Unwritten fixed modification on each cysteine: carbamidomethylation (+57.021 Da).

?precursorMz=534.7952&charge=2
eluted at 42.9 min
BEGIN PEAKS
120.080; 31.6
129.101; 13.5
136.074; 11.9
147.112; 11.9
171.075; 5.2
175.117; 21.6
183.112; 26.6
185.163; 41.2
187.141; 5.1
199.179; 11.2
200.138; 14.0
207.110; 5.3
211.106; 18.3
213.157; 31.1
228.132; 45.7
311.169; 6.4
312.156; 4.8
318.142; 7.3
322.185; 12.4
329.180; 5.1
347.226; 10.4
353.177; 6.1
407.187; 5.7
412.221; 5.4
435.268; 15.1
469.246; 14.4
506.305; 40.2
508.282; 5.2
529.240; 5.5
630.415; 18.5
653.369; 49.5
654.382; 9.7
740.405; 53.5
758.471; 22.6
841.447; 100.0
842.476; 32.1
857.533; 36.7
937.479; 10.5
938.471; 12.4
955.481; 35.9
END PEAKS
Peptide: LNTSFALFR
Match confidence: 99%
Modified residues: none
Monoisotopic mass: 1067.5764 Da
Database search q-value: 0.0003
Measured neutral mass: 1067.576 Da
Annotation:
- y1, 175.117
- y2, 322.185
- y3, 435.268
- y4, 506.305
- y5, 653.369
- y6, 740.405
- y7, 841.447
- y8, 955.481
- b2, 228.132
- b3, 329.180
- y7-H2O²⁺, 412.221
- y8-H2O, 937.479
- y8-NH3, 938.471
- y8-H2O²⁺, 469.246
- b2-NH3, 211.106
- b3-H2O, 311.169
- b3-NH3, 312.156
- a2, 200.138
- internal TSFA, 407.187
- imm F, 120.080

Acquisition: The proteins had been digested by trypsin. MS2 spectra: HCD, acquired on Orbitrap Exploris 480.